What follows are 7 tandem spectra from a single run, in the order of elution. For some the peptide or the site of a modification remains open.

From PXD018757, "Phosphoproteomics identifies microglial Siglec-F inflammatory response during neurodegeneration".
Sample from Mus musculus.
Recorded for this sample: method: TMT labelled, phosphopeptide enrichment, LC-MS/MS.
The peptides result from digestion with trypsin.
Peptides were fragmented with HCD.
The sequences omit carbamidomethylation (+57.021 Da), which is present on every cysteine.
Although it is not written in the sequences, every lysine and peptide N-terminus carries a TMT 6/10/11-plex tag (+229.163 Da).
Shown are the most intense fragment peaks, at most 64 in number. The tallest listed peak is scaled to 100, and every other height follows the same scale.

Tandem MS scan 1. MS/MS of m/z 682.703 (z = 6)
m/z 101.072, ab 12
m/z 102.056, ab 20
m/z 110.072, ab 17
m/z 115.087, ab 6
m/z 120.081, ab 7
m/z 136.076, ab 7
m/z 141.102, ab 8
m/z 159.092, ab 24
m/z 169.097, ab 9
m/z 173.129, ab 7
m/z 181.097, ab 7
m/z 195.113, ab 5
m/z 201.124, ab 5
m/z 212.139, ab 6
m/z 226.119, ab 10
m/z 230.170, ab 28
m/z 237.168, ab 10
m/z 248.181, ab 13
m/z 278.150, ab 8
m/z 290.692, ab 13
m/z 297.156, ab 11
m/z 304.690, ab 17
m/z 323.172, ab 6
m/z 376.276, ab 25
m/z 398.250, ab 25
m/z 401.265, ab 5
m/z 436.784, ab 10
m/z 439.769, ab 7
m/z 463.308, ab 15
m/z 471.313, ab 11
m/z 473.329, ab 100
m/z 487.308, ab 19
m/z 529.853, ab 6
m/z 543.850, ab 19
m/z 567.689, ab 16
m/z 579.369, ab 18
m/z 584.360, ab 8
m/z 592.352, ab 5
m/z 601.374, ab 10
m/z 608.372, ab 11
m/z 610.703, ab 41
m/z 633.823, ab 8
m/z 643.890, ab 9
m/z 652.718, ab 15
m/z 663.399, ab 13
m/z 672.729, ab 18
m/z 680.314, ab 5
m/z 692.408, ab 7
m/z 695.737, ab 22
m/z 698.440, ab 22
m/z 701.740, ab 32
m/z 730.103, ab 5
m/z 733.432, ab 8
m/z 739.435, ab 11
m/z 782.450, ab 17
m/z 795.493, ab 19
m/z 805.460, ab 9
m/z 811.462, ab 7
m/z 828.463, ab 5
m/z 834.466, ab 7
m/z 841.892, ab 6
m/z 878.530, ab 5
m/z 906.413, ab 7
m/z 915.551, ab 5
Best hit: DKVATLAEGKEWSLESSPAQNWT(ph)PPQPK
Match probability: 90%
Alternatives: DKVATLAEGKEWSLESS(ph)PAQNWTPPQPK - 5%
Same sequence; the site is what is uncertain.
Explained intensity: 69%
Protein: ADP-ribosylation factor GTPase-activating protein 1 (Arfgap1, Q9EPJ9)
Residues whose order the peaks leave open: D1-V3, G9-K10, S17-T23, P25-Q26
Marked peaks for the first candidate: y_2 at 473.33; b_11+++ at 610.70; b_13+++ at 701.74; cleaved tag at 230.17; y_5++ at 398.25; y_1 at 376.28; imm(W) at 159.09; y_4 at 698.44; imm(E) at 102.06; b_6++ at 543.85; y_5 at 795.49; b_5++ at 487.31; b_12+++ at 672.73; b_7++ at 579.37; b_15+++ at 782.45; b_10+++ at 567.69; b_9-H2O++ at 663.40; imm(Q) at 101.07; b_14+++ at 739.44; int. PAQ at 297.16; b_4++ at 436.78; y_2++ at 237.17; int. PQ at 226.12; int. PA at 169.10; b_8++ at 643.89; int. PA-CO at 141.10; y_3-NH3 at 584.36; int. SL-CO at 173.13; y_6-H3PO4++ at 439.77; b_16+++ at 811.46; int. PPQ at 323.17; int. SL at 201.12; int. PP at 195.11; y_6-H3PO4 at 878.53; b_3++ at 401.27; b_11++ at 915.55

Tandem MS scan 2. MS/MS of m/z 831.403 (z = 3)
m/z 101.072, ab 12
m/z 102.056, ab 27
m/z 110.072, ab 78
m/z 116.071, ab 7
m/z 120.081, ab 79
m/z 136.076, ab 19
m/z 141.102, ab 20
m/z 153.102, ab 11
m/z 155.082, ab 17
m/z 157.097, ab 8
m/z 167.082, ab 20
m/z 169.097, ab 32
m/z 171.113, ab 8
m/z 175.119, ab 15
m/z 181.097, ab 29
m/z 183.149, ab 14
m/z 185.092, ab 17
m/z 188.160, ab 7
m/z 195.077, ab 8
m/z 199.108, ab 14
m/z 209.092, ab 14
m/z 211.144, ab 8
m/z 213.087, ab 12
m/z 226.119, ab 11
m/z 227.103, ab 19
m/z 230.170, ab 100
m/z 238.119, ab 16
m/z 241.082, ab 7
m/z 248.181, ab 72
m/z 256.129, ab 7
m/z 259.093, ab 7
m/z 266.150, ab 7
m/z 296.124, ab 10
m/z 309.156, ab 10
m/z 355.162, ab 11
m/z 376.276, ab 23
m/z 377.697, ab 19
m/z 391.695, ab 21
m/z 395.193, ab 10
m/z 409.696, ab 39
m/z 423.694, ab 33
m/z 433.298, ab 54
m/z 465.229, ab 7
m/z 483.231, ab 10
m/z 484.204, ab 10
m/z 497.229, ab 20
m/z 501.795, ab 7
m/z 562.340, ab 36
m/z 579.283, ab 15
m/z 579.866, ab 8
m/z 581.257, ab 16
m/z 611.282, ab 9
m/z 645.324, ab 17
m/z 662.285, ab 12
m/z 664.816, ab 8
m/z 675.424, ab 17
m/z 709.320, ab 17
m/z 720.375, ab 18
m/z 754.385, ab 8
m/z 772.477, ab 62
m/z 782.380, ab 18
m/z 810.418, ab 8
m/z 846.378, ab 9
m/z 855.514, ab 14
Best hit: M(ox)MNSHFLDGNFT(ph)PLEGK
Match probability: 80%
Alternatives: MM(ox)NSHFLDGNFT(ph)PLEGK - 20%
Same sequence; the site is what is uncertain.
Protein: Sodium/calcium exchanger 3 (Slc8a3, S4R2P9)
Marked peaks for the first candidate: cleaved tag at 230.17; imm(F) at 120.08; imm(H) at 110.07; y_5 at 772.48; y_2 at 433.30; y_3 at 562.34; b_5++ at 423.69; imm(E) at 102.06; y_1 at 376.28; b_6++ at 497.23; b_5-CH4SO at 782.38; b_4 at 709.32; b_4-CH4SO at 645.32; y_4 at 675.42; y_6-H3PO4 at 855.51; b_8++ at 611.28; b_5 at 846.38; y_7-H3PO4++ at 501.80

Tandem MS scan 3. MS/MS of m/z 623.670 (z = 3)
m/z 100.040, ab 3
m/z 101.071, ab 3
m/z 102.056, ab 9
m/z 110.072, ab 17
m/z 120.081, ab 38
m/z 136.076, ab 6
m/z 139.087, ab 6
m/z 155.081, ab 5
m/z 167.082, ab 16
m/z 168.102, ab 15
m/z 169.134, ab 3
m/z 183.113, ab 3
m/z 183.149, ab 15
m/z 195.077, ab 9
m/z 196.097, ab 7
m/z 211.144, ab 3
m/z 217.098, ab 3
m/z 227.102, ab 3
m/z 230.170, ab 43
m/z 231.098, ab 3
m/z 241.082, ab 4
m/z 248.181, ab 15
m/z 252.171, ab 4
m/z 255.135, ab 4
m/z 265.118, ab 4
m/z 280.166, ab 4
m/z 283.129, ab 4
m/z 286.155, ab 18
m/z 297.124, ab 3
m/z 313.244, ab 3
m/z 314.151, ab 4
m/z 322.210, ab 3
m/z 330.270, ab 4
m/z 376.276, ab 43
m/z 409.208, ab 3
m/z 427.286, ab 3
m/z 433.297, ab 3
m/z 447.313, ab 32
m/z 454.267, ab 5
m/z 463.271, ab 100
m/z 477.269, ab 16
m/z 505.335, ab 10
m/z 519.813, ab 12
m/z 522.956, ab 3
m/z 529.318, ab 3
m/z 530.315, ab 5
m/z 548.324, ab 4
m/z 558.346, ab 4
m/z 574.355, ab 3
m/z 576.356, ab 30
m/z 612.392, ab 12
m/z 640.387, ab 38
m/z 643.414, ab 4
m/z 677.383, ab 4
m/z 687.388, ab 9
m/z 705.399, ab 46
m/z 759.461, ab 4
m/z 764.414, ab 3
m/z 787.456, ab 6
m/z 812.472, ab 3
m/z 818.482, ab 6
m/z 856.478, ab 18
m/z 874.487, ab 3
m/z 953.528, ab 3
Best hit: GMQDAALGQASFSK
Match probability: 45%
Marked peaks: y_1 at 376.28; cleaved tag at 230.17; imm(F) at 120.08; y_7++ at 477.27; imm(Q) at 101.07; y_7 at 953.53

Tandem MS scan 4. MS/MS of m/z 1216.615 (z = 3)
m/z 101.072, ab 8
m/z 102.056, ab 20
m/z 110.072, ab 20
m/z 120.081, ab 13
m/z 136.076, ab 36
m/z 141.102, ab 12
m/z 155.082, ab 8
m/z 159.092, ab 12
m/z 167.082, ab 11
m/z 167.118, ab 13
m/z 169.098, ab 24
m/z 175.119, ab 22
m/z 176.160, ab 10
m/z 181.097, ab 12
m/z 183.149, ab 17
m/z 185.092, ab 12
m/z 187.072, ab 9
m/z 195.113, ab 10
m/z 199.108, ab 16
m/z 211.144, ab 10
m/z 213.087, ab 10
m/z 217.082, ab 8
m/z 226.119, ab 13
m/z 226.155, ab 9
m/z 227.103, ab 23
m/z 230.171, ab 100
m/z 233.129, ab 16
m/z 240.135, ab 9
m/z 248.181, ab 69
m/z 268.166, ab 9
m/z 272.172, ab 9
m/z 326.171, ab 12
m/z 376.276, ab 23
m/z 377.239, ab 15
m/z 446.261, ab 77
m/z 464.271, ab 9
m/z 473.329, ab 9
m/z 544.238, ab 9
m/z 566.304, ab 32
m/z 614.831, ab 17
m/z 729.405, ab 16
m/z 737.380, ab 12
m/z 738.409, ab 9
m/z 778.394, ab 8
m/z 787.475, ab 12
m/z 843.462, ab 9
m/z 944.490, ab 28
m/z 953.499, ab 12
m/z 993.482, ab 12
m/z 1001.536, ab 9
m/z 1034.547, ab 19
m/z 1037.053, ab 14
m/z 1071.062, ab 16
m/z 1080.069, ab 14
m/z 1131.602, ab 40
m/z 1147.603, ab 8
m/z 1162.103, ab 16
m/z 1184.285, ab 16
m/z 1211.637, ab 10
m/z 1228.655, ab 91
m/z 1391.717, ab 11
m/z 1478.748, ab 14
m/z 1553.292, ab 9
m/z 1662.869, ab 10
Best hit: FS(ph)PIEEAKDVESDLASYPPPTVSSSLTSR
Match probability: 90%
Explained intensity: 61%
Protein: Protein bassoon (Bsn, O88737)
Residues whose order the peaks leave open: P3-D9, V10-D13, L14-A15, P20-V22, S23-S28
Marked peaks: cleaved tag at 230.17; y_12 at 1228.66; b_2-H3PO4 at 446.26; y_11 at 1131.60; imm(Y) at 136.08; y_11++ at 566.30; b_13-H3PO4++ at 944.49; y_1 at 175.12; imm(E) at 102.06; y_10 at 1034.55; int. PI-CO at 183.15; y_12++ at 614.83; b_9-H3PO4++ at 729.41; int. PT at 199.11; b_1 at 377.24; b_16-H3PO4++ at 1080.07; y_14 at 1478.75; imm(F) at 120.08; int. PP-CO at 167.12; y_7 at 737.38; b_13++ at 993.48; int. PT-H2O at 181.10; y_13 at 1391.72; int. PI at 211.14; y_16 at 1662.87; int. PP at 195.11; y_12-NH3 at 1211.64; b_11-H3PO4++ at 843.46; b_2 at 544.24; int. ES at 217.08; b_9++ at 778.39

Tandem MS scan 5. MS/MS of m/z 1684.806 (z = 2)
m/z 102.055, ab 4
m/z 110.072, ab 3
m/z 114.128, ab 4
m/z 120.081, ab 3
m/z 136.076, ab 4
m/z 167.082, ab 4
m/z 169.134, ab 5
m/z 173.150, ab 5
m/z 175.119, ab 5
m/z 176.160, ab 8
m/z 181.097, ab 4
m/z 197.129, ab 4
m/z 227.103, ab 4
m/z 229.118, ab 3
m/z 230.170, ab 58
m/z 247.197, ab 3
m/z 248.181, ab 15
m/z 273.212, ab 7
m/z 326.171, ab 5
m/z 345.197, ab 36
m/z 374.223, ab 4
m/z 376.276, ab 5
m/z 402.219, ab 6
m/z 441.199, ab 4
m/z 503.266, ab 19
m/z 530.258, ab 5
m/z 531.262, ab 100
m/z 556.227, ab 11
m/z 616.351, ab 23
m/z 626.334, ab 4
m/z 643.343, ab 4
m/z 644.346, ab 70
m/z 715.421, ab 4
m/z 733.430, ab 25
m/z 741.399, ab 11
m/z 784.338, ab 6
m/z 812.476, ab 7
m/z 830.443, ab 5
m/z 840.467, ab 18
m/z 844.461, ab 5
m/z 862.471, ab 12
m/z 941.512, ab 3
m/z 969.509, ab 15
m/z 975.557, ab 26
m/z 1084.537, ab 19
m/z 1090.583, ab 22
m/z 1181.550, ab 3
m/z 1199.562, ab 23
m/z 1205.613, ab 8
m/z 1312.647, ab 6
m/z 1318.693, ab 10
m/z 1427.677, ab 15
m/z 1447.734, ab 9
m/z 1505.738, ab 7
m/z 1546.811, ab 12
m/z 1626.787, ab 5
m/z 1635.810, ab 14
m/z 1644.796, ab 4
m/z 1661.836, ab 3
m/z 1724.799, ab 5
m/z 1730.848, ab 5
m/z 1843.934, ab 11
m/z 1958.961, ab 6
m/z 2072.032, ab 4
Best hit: DGELPVEDDIDLS(ph)DVELDDLEKDEL
Match probability: 99%
Explained intensity: 87%
Protein: Protein disulfide-isomerase A6 (Pdia6, Q922R8)
Residues whose order the peaks leave open: L12-S13, K22-L25
Marked peaks: b_3 at 531.26; b_4 at 644.35; cleaved tag at 230.17; b_1 at 345.20; y_6 at 975.56; y_4 at 733.43; a_4 at 616.35; b_9 at 1199.56; y_7 at 1090.58; b_8 at 1084.54; a_3 at 503.27; b_6 at 840.47; b_7 at 969.51; b_11 at 1427.68; prec-H3PO4++ at 1635.81; y_5 at 862.47; y_11 at 1546.81; b_5 at 741.40; y_14-H3PO4 at 1843.93; int. PVEDD at 556.23; y_9 at 1318.69; y_10 at 1447.73; y_8 at 1205.61; a_6 at 812.48; b_23-H3PO4++ at 1505.74; b_2 at 402.22; b_10 at 1312.65; y_15-H3PO4 at 1958.96; int. PV-CO at 169.13; y_5-H2O at 844.46; int. PVE at 326.17; y_13-H3PO4 at 1730.85; b_14-H3PO4 at 1724.80; b_4-H2O at 626.33; imm(E) at 102.06; y_12-NH3 at 1644.80; y_4-H2O at 715.42; y_16-H3PO4 at 2072.03; int. PV at 197.13; a_2 at 374.22; int. PVED at 441.20; y_12 at 1661.84; b_9-H2O at 1181.55; a_7 at 941.51; int. VE at 229.12

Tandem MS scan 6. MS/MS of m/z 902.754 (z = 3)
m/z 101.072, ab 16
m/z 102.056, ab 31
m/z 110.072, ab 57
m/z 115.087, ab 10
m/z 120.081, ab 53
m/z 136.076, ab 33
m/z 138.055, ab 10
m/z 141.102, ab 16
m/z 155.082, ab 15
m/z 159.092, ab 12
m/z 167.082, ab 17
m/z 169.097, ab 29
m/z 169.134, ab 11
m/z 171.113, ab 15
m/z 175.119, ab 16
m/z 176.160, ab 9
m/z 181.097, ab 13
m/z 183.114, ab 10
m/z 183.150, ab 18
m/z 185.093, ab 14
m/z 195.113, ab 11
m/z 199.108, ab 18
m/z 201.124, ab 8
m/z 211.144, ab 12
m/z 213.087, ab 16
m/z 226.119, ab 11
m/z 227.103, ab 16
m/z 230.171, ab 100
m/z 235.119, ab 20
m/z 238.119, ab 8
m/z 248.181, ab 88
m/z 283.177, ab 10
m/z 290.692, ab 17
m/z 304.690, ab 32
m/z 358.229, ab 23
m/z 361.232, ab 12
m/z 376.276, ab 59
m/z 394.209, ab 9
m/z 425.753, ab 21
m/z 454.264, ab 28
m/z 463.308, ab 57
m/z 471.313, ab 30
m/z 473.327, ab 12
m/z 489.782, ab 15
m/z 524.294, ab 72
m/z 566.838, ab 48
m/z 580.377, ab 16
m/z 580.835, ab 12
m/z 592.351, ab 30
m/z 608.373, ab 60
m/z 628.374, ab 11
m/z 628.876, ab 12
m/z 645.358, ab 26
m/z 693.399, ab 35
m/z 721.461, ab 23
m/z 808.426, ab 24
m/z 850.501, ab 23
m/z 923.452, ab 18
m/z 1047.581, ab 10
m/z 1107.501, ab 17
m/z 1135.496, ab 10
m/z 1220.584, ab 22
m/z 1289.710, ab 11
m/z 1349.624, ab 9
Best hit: QHLLY(ph)QQEEERQAQFM(ox)M(ox)R
Match probability: 85%
Explained intensity: 31%
Protein: Protein piccolo (Pclo, Q9QYX7)
Residues whose order the peaks leave open: H2-L3, Y5-M17
Marked peaks: cleaved tag at 230.17; b_3 at 608.37; imm(H) at 110.07; imm(F) at 120.08; imm(Y) at 136.08; b_3++ at 304.69; imm(E) at 102.06; b_1 at 358.23; b_4 at 721.46; y_1 at 175.12; imm(Q) at 101.07; a_3 at 580.38; b_4++ at 361.23

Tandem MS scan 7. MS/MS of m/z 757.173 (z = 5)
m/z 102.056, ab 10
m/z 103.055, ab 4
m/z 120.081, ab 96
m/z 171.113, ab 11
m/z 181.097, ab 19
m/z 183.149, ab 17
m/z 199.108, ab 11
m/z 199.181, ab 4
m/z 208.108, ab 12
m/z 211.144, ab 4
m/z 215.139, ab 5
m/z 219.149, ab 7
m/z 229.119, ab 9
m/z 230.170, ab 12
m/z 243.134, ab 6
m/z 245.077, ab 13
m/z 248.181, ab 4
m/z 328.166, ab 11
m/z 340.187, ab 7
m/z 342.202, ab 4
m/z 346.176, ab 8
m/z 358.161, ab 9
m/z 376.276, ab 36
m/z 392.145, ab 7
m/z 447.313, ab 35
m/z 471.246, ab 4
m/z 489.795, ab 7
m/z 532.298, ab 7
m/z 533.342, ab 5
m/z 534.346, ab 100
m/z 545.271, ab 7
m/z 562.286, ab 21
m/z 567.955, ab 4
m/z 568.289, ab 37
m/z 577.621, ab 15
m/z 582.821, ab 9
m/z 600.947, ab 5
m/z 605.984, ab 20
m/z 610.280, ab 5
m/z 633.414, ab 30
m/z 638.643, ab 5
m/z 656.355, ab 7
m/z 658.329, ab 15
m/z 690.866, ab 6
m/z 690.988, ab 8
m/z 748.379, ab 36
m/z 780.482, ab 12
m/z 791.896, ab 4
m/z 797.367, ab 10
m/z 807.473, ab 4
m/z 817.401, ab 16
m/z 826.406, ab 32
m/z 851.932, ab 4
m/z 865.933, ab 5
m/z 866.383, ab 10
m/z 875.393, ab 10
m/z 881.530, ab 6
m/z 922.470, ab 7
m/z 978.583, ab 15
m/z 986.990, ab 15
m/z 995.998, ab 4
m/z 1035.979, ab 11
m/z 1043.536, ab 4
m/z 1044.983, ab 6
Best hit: MKESETFS(ph)DSS(ph)PIEIIDEFPTFVSAK
Match probability: 90%
Explained intensity: 68%
Protein: Reticulon-4 (Rtn4, Q99P72)
Residues whose order the peaks leave open: M1-E5, S8-D9, S10-F19
Marked peaks: y_3 at 534.35; imm(F) at 120.08; b_9-H3PO4++ at 748.38; y_1 at 376.28; y_2 at 447.31; y_4 at 633.41; int. PT-H2O at 181.10; int. PI-CO at 183.15; y_7 at 978.58; int. DE at 245.08; y_5 at 780.48; cleaved tag at 230.17; int. FPT-H2O at 328.17; int. PT at 199.11; int. PT-CO at 171.11; b_9++ at 797.37; imm(E) at 102.06; b_11-H3PO4++ at 875.39; int. ID at 229.12; int. IDE at 358.16; b_6++ at 582.82; int. FPT at 346.18; b_5++ at 532.30; b_7++ at 656.36; y_7++ at 489.80; int. DEF at 392.15; int. PIE at 340.19; b_14-H3PO4++ at 1044.98; y_6 at 881.53; b_8-H3PO4++ at 690.87; int. IE at 243.13; int. IE-CO at 215.14; int. PI at 211.14; int. EIID at 471.25; b_10-H3PO4++ at 791.90; int. IID at 342.20